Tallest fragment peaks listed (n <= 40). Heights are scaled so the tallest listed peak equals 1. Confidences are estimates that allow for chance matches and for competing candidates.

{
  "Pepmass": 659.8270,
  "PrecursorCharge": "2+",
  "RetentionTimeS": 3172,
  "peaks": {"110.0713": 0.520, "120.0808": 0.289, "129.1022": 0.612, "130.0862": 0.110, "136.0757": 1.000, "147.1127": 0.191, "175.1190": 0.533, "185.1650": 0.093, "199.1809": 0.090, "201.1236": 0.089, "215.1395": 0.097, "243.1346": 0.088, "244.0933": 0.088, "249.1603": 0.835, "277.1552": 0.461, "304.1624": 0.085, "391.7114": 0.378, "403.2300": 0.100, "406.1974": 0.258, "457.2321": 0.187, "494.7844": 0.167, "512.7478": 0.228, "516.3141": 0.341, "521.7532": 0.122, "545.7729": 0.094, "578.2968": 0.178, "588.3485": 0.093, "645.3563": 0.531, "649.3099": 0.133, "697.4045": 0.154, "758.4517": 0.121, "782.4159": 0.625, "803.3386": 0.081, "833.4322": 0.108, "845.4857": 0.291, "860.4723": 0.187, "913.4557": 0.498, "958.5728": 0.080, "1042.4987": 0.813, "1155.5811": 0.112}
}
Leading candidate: YLEMHELVER
Estimated confidence: near certain, 99%
Modified residues: none
Molecular formula: C58H91N15O18S
Mass error: +0.5 ppm
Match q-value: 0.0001
Species: Dehalobacter restrictus
Stretches of unproven order: none
Marked peaks:
* 175.12 = y1
* 304.16 = y2
* 403.23 = y3
* 516.31 = y4
* 645.36 = y5
* 782.42 = y6
* 391.71 = y6^2
* 913.46 = y7
* 457.23 = y7^2
* 1042.50 = y8
* 521.75 = y8^2
* 1155.58 = y9
* 578.30 = y9^2
* 277.16 = b2
* 406.20 = b3
* 803.34 = b6
* 512.75 = y8-H2O^2
* 249.16 = a2
* 215.14 = internal LE-CO
* 243.13 = internal LE
* 110.07 = H immonium
* 136.08 = Y immonium

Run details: The specimen is from Dehalobacter restrictus. Digestion of the proteins employed trypsin. The mass spectrometer used was Orbitrap Exploris 480, with HCD as the fragmentation method.